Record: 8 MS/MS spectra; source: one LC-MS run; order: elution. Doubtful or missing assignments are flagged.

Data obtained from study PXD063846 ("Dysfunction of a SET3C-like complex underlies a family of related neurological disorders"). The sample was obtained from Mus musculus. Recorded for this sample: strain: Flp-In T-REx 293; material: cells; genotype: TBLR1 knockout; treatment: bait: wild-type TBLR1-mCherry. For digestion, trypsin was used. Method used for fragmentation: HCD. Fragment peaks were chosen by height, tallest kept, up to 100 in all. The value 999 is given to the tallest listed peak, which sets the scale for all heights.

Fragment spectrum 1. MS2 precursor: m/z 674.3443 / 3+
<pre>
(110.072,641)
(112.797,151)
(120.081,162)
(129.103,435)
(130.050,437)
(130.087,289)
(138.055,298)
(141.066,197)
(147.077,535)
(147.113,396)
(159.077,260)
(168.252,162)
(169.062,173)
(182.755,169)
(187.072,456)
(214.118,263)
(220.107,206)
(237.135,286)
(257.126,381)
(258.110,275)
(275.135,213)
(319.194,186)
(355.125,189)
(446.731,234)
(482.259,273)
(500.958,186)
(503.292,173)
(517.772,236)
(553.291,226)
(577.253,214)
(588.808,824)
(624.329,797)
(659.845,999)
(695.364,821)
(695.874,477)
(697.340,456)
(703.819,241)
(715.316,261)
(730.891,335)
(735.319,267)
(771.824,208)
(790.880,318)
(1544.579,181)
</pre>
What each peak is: 147.08 (y1 +Q); 275.14 (y2 +Q); 446.73 (b8^2+); 482.26 (b9^2+ +A); 517.77 (b10^2+ +A); 553.29 (b11^2+ +A); 588.81 (b12^2+ +A); 624.33 (b13^2+ +A); 659.85 (b14^2+ +A); 695.36 (b15^2+ +A); 730.89 (b16^2+ +A); 130.05 (y1-NH3); 257.13 (y2-H2O); 258.11 (y2-NH3); 214.12 (internal-AAA); 110.07 (imm. H)
Likeliest peptide: DKLAQQHAAAAAAAAAATNQQ
Certainty: 99%
Chemical formula: C83H137N29O30; Order taken from the database: D1-A8, A17-N19

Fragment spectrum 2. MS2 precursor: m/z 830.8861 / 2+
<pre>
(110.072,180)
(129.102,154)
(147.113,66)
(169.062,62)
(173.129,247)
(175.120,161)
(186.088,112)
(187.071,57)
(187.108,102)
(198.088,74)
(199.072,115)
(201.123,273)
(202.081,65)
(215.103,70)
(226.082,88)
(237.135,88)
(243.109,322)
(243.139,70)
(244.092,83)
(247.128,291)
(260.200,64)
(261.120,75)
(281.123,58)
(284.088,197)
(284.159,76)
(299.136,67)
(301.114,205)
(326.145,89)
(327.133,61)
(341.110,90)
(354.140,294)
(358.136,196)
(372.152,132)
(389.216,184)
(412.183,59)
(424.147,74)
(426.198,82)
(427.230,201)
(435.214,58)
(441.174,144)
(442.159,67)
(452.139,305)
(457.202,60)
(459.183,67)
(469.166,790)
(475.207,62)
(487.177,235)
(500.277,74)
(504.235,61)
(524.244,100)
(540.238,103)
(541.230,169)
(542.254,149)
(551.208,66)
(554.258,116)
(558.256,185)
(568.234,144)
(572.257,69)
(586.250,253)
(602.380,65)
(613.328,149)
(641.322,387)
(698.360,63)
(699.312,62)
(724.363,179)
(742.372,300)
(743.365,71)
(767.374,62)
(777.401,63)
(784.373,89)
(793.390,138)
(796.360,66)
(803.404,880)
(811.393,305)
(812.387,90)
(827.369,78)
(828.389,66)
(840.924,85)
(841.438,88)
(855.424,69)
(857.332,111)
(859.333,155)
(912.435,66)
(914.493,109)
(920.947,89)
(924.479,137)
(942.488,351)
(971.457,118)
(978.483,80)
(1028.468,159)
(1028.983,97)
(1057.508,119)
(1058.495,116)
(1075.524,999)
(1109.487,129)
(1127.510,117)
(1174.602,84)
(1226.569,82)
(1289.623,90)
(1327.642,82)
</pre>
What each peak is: 247.13 (y2 +LD); 435.21 (y4 +TS); 777.40 (y7 +KDV); 978.48 (y9 +SN); 1075.52 (y10 +P); 1174.60 (y11 +V); 1289.62 (y12 +D); 187.07 (b2 +EG); 244.09 (b3 +G); 372.15 (b4 +Q); 487.18 (b5 +D); 586.25 (b6 +V); 1127.51 (b11); 1226.57 (b12 +V); 1057.51 (y10-H2O); 1058.50 (y10-NH3); 169.06 (b2-H2O); 226.08 (b3-H2O); 354.14 (b4-H2O); 469.17 (b5-H2O); 568.23 (b6-H2O); 1109.49 (b11-H2O); 699.31 (b14-NH3^2+); 459.18 (a5); 558.26 (a6); 243.11 (internal-GGQ); 281.12 (internal-PSN-H2O); 284.16 (internal-VPS); 299.14 (internal-PSN); 301.11 (internal-GQD); 358.14 (internal-GGQD); 427.23 (internal-PSNK); 542.25 (internal-PSNKD); 641.32 (internal-PSNKDV)
Likeliest peptide: EGGQDVPSNKDVTSLD
Certainty: 99%
Chemical formula: C67H109N19O30; Order taken from the database: E1-G2, S8-N9, K10-D11, T13-S14, L15-D16

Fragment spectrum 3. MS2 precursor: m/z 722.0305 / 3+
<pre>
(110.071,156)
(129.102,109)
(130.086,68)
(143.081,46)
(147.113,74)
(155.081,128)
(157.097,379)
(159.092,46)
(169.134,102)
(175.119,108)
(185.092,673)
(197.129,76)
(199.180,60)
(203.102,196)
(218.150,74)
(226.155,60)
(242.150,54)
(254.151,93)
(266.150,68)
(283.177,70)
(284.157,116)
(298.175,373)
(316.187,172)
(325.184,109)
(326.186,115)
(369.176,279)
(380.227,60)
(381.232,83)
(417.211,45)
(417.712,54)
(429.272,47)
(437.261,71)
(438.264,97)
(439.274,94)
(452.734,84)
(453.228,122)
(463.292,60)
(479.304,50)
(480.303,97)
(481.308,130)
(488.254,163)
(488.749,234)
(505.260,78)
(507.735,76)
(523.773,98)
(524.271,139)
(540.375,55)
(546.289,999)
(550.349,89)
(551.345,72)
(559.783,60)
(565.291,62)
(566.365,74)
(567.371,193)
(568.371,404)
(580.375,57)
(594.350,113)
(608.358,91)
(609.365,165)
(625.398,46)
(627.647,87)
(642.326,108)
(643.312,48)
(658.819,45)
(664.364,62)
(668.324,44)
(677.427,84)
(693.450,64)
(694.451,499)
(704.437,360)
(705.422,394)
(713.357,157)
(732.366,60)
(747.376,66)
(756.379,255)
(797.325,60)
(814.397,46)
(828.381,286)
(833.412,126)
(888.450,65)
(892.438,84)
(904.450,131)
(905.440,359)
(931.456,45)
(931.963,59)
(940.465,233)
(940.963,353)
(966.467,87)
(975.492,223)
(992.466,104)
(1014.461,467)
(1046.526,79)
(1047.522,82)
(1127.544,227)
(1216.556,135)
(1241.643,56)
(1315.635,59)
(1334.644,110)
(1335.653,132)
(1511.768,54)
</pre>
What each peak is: 147.11 (y1 +K); 218.15 (y2 +A); 732.37 (y7); 833.41 (y8 +T); 417.21 (y8^2+); 904.45 (y9 +A); 452.73 (y9^2+); 975.49 (y10 +A); 488.25 (y10^2+); 1046.53 (y11 +A); 523.77 (y11^2+); 157.10 (b1 +[Carbamyl]-L); 417.71 (b8^2+); 453.23 (b9^2+ +A); 488.75 (b10^2+ +A); 1047.52 (b11 +A); 524.27 (b11^2+); 559.78 (b12^2+ +A); 130.09 (y1-NH3); 1241.64 (y14-H2O); 129.10 (a1); 110.07 (imm. H)
Likeliest peptide: [Carbamyl]-LAQQHAAAAAAAAAATNQQGSAK
Certainty: 85%
Competing matches: something unlisted (confidence 15%)
Chemical formula: C88H146N32O32; Order taken from the database: A2-A8, N17-S21
Looks chimeric with: SPVPGVDPVVSHSPFDPHHR, 3+, precursor 721.70. Ions: 175.12 (y1); 185.09 (b2); 546.29 (y4); 905.44 (y7); 992.47 (y8); 1216.56 (y10); 1315.64 (y11)

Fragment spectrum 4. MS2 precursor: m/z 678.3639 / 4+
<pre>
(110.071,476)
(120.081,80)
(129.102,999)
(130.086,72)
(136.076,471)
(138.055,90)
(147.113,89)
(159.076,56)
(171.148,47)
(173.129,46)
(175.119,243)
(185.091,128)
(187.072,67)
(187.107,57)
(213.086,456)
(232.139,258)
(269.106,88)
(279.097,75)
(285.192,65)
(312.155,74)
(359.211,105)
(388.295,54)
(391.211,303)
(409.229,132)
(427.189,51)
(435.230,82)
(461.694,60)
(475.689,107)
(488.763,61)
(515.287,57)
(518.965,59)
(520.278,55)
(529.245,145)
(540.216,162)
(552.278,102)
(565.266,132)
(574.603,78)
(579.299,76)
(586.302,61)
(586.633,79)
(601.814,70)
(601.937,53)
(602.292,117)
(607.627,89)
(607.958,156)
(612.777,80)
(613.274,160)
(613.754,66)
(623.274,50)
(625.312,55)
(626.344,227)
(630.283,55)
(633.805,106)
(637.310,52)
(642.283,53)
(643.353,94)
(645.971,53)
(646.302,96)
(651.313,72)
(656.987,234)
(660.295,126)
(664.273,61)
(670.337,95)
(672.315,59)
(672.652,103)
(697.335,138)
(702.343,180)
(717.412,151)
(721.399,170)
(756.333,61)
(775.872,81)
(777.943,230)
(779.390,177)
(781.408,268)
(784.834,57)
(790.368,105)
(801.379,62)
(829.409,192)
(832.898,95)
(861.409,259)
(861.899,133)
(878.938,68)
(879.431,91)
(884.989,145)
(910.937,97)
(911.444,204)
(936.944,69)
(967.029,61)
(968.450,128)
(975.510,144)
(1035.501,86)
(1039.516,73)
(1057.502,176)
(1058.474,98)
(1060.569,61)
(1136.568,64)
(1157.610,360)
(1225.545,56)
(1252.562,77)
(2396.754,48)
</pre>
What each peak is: 147.11 (y1 +K); 388.30 (y3 +LK); 1060.57 (y9); 1157.61 (y10 +P); 643.35 (y11^2+ +K); 721.40 (y13^2+ +GV); 777.94 (y14^2+ +L); 518.97 (y14^3+); 884.99 (y16^2+ +DV); 285.19 (b2 +[Carbamidomethyl]-VK); 515.29 (b4 +ET); 779.39 (b6 +TY); 1057.50 (b8 +YD); 529.25 (b8^2+); 130.09 (y1-NH3); 129.10 (a1); 136.08 (imm. Y)
Likeliest peptide: [Carbamidomethyl]-VKETTYYDVLGVKPNATQEELKK
Certainty: 45%
Competing matches: VK[Carbamidomethyl]ETTYYDVLGVKPNATQEELKK (confidence 25%); something unlisted (confidence 30%)

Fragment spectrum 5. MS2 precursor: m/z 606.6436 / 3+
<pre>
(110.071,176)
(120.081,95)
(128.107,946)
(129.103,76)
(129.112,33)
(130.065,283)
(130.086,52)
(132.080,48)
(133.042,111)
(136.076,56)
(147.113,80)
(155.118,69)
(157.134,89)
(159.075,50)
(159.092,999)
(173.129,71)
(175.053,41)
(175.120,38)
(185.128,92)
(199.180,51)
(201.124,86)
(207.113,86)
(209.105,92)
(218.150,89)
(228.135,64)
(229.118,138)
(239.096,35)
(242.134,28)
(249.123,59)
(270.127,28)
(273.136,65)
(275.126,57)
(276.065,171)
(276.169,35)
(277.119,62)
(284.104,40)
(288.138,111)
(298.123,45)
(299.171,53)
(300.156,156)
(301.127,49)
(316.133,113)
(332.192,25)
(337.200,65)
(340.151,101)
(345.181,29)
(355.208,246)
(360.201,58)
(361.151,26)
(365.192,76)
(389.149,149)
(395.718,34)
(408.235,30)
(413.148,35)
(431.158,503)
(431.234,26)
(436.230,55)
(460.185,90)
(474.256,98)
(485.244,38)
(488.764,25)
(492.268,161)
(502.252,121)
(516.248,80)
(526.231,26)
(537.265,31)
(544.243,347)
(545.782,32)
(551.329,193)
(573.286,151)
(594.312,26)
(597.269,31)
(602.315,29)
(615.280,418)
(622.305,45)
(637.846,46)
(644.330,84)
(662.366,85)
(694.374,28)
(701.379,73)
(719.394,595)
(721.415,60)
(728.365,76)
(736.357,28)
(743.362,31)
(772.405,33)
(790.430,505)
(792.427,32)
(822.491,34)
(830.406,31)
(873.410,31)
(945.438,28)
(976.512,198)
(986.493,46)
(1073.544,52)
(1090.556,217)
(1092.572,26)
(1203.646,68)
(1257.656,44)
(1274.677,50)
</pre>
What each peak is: 147.11 (y1 +K); 218.15 (y2 +A); 355.21 (y3 +H); 492.27 (y4 +H); 662.37 (y6 +GL); 719.39 (y7 +G); 360.20 (y7^2+); 790.43 (y8 +A); 395.72 (y8^2+); 976.51 (y9 +W); 488.76 (y9^2+); 1090.56 (y10 +N); 545.78 (y10^2+); 1203.65 (y11 +I); 602.32 (y11^2+); 1274.68 (y12 +A); 637.85 (y12^2+); 694.37 (y13^2+ +I); 316.13 (b2 +[Acetyl]-IC[Carbamidomethyl]); 431.16 (b3 +D); 544.24 (b4 +I); 615.28 (b5 +A); 728.37 (b6 +I); 129.10 (y1-H2O); 130.09 (y1-NH3); 201.12 (y2-NH3); 337.20 (y3-H2O); 474.26 (y4-H2O); 537.27 (y10-NH3^2+); 1257.66 (y12-NH3); 298.12 (b2-H2O); 413.15 (b3-H2O); 526.23 (b4-H2O); 597.27 (b5-H2O); 128.11 (a1); 288.14 (a2); 516.25 (a4); 157.13 (internal-IA-CO); 185.13 (internal-IA); 209.11 (internal-HA); 228.14 (internal-IN); 229.12 (internal-DI); 273.14 (internal-NW-CO); 275.13 (internal-HH); 276.07 (internal-C[Carbamidomethyl]D); 299.17 (internal-AIN); 300.16 (internal-DIA); 301.13 (internal-NW); 365.19 (internal-GGLH); 389.15 (internal-C[Carbamidomethyl]DI); 460.19 (internal-C[Carbamidomethyl]DIA); 110.07 (imm. H); 133.04 (imm. C(cam)); 159.09 (imm. W)
Likeliest peptide: [Acetyl]-IC[Carbamidomethyl]DIAINWAGGLHHAK
Certainty: 90%
Chemical formula: C81H124N24O22S; Order taken from the database: I1-C2, G11-L12

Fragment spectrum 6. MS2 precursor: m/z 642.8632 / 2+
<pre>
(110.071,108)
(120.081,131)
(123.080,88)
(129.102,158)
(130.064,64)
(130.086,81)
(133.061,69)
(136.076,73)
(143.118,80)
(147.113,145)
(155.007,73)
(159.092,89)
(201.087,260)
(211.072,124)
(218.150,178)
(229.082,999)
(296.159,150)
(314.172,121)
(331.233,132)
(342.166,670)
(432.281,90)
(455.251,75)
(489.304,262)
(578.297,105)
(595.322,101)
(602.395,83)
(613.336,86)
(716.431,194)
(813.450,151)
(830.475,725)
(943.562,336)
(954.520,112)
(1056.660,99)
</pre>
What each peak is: 147.11 (y1 +K); 218.15 (y2 +A); 331.23 (y3 +I); 432.28 (y4 +T); 489.30 (y5 +G); 602.40 (y6 +L); 716.43 (y7 +N); 830.48 (y8 +N); 943.56 (y9 +I); 1056.66 (y10 +L); 229.08 (b2 +[Acetyl]-AD); 342.17 (b3 +L); 455.25 (b4 +I); 129.10 (y1-H2O); 130.09 (y1-NH3); 813.45 (y8-NH3); 211.07 (b2-H2O); 201.09 (a2); 314.17 (a3)
Likeliest peptide: [Acetyl]-ADLINNLGTIAK
Certainty: 90%
Chemical formula: C56H97N15O19; Order taken from the database: A1-D2

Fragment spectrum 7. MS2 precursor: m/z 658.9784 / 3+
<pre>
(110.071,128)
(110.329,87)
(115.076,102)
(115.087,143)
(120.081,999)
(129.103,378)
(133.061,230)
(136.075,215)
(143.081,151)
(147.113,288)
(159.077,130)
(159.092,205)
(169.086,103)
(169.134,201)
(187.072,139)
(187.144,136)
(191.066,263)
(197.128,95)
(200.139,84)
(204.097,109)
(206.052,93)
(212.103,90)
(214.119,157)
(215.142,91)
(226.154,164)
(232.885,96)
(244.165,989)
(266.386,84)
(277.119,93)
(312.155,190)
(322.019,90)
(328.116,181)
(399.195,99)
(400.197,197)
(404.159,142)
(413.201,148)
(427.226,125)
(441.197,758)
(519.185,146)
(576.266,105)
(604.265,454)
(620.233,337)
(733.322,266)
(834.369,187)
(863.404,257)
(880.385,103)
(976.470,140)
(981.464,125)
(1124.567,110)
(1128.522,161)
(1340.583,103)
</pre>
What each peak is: 147.11 (y1 +K); 244.17 (y2 +P); 863.40 (y7); 976.47 (y8 +I); 197.13 (b2 +[Delta:H(2)C(2)]-IG); 312.16 (b3 +D); 441.20 (b4 +E); 604.27 (b5 +Y); 129.10 (y1-H2O); 226.15 (y2-H2O); 733.32 (b6-H2O); 834.37 (b7-H2O); 169.13 (a2); 413.20 (a4); 576.27 (a5); 404.16 (internal-DC[Carbamidomethyl]K); 519.19 (internal-DC[Carbamidomethyl]KD); 120.08 (imm. F); 136.08 (imm. Y)
Likeliest peptide: [Delta:H(2)C(2)]-IGDEYFTFITDC[Carbamidomethyl]KDPK
Certainty: 90%
Order taken from the database: I1-G2, F6-F8, T10-D14

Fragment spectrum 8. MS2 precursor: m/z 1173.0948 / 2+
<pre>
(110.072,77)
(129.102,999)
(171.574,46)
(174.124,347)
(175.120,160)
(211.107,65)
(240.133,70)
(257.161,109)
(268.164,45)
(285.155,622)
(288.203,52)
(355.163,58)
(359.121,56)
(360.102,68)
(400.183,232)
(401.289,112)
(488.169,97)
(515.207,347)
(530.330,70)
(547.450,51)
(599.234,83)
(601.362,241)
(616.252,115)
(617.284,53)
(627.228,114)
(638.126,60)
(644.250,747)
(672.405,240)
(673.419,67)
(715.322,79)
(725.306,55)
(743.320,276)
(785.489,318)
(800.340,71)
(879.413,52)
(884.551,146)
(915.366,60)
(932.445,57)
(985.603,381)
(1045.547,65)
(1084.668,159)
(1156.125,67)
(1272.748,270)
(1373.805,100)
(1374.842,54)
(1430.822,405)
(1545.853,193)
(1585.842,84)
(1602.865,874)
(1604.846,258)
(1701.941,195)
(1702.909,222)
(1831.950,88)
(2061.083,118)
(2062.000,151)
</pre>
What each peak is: 175.12 (y1 +R); 288.20 (y2 +L); 401.29 (y3 +L); 530.33 (y4 +E); 601.36 (y5 +A); 672.41 (y6 +A); 785.49 (y7 +L); 884.55 (y8 +V); 985.60 (y9 +T); 1084.67 (y10 +V); 1272.75 (y12 +TS); 1373.81 (y13 +T); 1430.82 (y14 +G); 1545.85 (y15 +D); 1602.87 (y16 +G); 1701.94 (y17 +V); 285.16 (b2 +[Carbamidomethyl]-VQ); 400.18 (b3 +D); 515.21 (b4 +D); 644.25 (b5 +E); 743.32 (b6 +V); 800.34 (b7 +G); 915.37 (b8 +D); 1585.84 (y16-NH3); 627.23 (b5-NH3); 725.31 (b6-H2O); 129.10 (a1); 257.16 (a2); 715.32 (a6); 359.12 (internal-QDD); 360.10 (internal-DDE)
Likeliest peptide: [Carbamidomethyl]-VQDDEVGDGTTSVTVLAAELLR
Certainty: 70%
Competing matches: something unlisted (confidence 30%)